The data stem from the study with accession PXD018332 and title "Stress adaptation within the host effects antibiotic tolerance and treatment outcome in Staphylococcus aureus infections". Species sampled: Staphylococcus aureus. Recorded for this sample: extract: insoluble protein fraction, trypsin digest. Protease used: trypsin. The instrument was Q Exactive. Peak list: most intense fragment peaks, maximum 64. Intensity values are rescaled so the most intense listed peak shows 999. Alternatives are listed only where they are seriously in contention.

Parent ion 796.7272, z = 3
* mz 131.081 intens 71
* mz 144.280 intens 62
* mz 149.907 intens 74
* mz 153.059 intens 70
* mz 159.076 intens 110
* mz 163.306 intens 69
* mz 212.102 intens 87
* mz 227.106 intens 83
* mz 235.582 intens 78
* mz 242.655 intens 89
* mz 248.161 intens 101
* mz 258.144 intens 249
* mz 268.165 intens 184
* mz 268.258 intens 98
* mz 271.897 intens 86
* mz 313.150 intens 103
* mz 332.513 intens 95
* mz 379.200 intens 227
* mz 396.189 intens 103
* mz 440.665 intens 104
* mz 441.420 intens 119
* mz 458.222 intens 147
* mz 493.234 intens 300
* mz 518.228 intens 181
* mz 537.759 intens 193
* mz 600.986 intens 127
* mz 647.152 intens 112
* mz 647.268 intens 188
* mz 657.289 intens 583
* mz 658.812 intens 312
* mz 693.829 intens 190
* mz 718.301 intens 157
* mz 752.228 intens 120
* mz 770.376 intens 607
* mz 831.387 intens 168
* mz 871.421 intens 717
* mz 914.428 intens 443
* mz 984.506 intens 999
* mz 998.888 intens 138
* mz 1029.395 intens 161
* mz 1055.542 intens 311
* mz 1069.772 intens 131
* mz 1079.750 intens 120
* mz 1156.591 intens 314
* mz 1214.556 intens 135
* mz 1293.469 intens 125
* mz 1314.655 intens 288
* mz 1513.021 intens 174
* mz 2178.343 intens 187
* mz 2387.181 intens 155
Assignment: TGVEMEALTAASATALTIYDMTK
Confidence: 99%
Molecular formula: C102H170N24O37S2
Error: -0.1 ppm
Intensity explained: 58%
Bond coverage: 15 of 22
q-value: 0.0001
Source protein: Cyclic pyranopterin monophosphate synthase (moaC, P65394)
Matched peaks:
a(2)	131.081
b(2)	159.076
y(2)	248.161
b(3)	258.144
y(3)	379.200
b(5)	518.228
b(6)	647.268
y(5)	657.289
b(7)	718.301
y(6)	770.376
b(8)	831.387
y(7)	871.421
b(9)-H2O	914.428
y(8)	984.506
y(9)	1055.542
y(10)	1156.591
b(13)-H2O	1214.556
y(12)	1314.655